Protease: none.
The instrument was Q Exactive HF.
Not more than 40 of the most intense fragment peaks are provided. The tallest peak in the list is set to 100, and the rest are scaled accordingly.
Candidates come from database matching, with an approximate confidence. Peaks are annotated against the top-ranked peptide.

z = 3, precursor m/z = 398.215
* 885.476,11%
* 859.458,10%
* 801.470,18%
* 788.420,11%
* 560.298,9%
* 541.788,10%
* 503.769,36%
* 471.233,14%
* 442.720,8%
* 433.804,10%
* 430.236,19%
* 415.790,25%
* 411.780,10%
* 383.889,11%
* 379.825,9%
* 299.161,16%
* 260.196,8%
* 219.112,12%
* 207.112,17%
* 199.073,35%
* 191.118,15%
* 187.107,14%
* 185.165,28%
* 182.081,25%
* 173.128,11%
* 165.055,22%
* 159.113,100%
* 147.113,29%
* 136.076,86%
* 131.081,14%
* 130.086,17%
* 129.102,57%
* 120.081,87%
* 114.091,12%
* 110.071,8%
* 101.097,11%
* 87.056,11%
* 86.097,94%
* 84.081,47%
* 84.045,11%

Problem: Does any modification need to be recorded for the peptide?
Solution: Negative.

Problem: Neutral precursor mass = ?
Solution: 1191.623 Da, found by subtracting 1.00728 from the m/z and multiplying the difference by 3.

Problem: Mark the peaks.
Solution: [(159.113, "a(2)"), (86.097, "Imm-L/I"), (120.081, "Imm-F"), (129.102, "y(1)-H2O"), (84.081, "Imm-K-NH3"), (503.769, "y(8)++"), (147.113, "y(1)"), (430.236, "y(7)++"), (130.086, "y(1)-NH3"), (191.118, "int FA-CO"), (187.107, "b(2)"), (219.112, "int FA"), (788.420, "y(6)"), (87.056, "Imm-N"), (84.045, "Imm-E-H2O"), (859.458, "y(7)"), (260.196, "y(2)")]

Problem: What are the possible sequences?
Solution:
1. SVFAEERNLK, 98%

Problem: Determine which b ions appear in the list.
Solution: b2.